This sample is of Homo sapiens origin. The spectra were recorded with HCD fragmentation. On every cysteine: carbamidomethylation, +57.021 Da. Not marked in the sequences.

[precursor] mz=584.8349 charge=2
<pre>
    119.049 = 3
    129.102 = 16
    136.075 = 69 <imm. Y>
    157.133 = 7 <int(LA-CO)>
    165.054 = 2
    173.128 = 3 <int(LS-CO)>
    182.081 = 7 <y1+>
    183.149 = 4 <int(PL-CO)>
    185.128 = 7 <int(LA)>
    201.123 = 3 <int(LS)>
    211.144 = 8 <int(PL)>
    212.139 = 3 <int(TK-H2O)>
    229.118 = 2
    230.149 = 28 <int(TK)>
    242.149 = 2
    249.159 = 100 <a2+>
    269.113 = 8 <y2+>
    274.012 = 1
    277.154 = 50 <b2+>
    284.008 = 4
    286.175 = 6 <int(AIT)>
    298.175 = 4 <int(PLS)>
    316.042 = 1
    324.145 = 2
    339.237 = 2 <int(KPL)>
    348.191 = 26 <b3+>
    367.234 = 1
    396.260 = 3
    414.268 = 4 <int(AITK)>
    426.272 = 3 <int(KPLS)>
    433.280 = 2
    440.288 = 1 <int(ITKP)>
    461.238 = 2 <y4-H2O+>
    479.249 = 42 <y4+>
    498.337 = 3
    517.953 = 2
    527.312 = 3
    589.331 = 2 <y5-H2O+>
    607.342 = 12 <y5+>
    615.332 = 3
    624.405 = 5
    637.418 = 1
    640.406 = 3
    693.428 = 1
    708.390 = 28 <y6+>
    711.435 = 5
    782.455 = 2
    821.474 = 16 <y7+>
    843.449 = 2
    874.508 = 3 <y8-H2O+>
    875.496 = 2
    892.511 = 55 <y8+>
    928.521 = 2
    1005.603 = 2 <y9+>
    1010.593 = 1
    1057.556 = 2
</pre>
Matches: {"YLAITKPLSY": "99%"}
Modifications: none
Calculated mass: 1167.6540 Da
Bonds covered: 8 of 9
From protein: G-protein coupled receptor 52 (GPR52, Q9Y2T5)
Location: 140-149
Protein's organism: Homo sapiens
Order taken from the database: P7-L8